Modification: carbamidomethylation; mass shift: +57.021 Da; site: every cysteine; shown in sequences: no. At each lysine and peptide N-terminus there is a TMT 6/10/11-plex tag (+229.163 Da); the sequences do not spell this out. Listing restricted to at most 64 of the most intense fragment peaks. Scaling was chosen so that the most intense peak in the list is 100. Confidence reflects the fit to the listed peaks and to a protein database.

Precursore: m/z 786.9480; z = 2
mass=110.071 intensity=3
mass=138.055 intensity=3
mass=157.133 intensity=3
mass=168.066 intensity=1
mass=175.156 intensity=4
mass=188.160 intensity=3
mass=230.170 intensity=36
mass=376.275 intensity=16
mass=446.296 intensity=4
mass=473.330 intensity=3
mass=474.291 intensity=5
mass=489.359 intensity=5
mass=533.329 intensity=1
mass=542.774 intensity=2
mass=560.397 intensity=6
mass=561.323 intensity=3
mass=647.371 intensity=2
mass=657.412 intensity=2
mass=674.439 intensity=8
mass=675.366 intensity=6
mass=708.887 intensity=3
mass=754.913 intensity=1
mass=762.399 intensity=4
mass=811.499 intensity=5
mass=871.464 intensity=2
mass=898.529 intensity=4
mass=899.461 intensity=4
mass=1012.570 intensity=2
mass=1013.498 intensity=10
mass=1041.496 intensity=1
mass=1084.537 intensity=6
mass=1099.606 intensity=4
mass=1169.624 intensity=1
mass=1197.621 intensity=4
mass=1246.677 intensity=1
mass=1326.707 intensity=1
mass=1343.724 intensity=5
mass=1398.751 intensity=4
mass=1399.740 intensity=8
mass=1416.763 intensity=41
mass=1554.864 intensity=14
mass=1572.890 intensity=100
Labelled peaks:
  376.275 y1 +K
  489.359 y2 +L
  560.397 y3 +A
  674.439 y4 +N
  811.499 y5 +H
  898.529 y6 +S
  1012.570 y7 +N
  1099.606 y8 +S
  1246.677 y9 +F
  474.291 b2 +PF
  561.323 b3 +S
  675.366 b4 +N
  762.399 b5 +S
  899.461 b6 +H
  1013.498 b7 +N
  1084.537 b8 +A
  542.774 b8^2
  1197.621 b9 +L
  657.412 y4-NH3
  446.296 a2
  533.329 a3
  647.371 a4
  871.464 a6
  1169.624 a9
  1572.890 p
  110.071 immonium H
  230.170 intact tag
First choice: PFSNSHNALK [99%]
PTMs: only the fixed ones; Calculated mass: 1571.8826 Da; Precursor error: -0.7 ppm; Explained intensity: 72%; Bond coverage: 9 of 9; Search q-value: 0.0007; Species: Homo sapiens; Measured neutral mass: 1571.881 Da

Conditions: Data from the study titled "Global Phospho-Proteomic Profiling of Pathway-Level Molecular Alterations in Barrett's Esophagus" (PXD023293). The sample was sourced from Homo sapiens. Proteolysis: trypsin. The mass spectrometer was Q Exactive HF-X. Note that fragments of known charge are reported as if singly charged.